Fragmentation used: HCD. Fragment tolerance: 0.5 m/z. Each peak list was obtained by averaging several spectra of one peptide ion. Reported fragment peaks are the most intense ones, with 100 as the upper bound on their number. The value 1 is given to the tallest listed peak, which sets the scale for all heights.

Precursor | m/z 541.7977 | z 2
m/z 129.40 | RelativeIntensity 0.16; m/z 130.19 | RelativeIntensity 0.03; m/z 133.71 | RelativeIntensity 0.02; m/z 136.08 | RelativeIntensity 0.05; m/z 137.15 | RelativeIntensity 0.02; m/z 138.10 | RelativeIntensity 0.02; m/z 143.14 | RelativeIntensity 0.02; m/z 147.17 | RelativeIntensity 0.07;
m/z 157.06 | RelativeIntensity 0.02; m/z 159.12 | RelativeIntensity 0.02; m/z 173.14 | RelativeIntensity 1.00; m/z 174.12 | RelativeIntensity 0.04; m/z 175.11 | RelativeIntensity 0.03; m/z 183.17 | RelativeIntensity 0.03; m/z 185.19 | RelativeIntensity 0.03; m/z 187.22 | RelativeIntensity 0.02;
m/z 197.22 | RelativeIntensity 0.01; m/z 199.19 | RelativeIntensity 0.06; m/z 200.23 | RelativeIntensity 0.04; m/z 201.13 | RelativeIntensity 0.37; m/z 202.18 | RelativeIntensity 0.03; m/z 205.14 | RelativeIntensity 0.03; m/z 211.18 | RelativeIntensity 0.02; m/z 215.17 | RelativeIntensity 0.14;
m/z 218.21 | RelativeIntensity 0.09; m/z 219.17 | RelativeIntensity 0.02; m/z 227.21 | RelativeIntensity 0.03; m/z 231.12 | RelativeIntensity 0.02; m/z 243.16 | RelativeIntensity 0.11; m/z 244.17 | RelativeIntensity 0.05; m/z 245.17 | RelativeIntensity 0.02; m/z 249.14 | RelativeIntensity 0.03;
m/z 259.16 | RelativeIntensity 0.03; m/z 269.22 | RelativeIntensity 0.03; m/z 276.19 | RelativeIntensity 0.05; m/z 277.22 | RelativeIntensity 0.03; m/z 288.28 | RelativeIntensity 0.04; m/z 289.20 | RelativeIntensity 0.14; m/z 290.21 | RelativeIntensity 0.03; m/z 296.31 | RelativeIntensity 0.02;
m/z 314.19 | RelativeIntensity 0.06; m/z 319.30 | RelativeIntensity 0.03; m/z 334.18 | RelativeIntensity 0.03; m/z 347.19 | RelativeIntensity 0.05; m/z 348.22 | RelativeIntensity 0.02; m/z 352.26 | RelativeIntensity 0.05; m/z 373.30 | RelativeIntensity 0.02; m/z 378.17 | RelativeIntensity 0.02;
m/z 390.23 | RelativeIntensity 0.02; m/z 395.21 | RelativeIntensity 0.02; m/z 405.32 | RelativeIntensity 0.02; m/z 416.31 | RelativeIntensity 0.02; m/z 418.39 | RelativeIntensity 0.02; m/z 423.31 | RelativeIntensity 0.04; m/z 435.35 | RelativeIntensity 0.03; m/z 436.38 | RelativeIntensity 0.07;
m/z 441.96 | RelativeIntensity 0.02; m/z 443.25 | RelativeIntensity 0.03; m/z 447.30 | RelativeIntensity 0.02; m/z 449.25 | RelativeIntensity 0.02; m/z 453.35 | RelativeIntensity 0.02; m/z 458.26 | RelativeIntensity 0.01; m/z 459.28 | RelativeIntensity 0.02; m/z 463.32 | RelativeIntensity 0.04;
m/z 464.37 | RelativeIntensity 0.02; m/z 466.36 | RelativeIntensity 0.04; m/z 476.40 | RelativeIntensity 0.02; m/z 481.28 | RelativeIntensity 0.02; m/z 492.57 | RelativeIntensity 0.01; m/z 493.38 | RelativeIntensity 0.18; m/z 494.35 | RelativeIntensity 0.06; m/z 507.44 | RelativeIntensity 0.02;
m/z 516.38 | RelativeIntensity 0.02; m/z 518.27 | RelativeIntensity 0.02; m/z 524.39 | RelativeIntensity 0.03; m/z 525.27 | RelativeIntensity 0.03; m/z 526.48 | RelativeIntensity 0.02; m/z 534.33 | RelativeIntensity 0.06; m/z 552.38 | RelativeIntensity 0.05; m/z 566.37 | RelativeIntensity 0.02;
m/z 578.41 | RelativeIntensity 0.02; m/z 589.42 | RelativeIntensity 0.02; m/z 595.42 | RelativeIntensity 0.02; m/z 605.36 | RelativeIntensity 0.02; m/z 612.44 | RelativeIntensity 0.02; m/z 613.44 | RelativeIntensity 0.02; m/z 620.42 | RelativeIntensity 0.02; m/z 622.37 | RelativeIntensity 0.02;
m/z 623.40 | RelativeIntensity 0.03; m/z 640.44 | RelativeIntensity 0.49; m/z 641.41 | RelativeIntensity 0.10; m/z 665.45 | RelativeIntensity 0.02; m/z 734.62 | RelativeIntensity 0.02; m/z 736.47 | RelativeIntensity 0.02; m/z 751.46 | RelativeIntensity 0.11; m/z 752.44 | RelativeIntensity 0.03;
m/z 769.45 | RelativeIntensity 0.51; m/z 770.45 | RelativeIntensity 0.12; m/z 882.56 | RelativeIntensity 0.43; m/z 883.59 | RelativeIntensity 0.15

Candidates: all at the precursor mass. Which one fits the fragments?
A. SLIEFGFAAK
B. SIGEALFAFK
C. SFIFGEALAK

A = SLIEFGFAAK.

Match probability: 99%
Matched peaks: 173.14 [a2], 769.45 [y7], 640.44 [y6], 882.56 [y8], 201.13 [b2], 493.38 [y5], 883.59 [y8 isotope], 289.20 [y3], 770.45 [y7 isotope], 751.46 [y7-H2O], 641.41 [y6 isotope], 218.21 [y2], 147.17 [y1], 436.38 [y4], 494.35 [y5 isotope], 314.19 [b3], 623.40 [y6-NH3], 443.25 [b4], 183.17 [b2-H2O]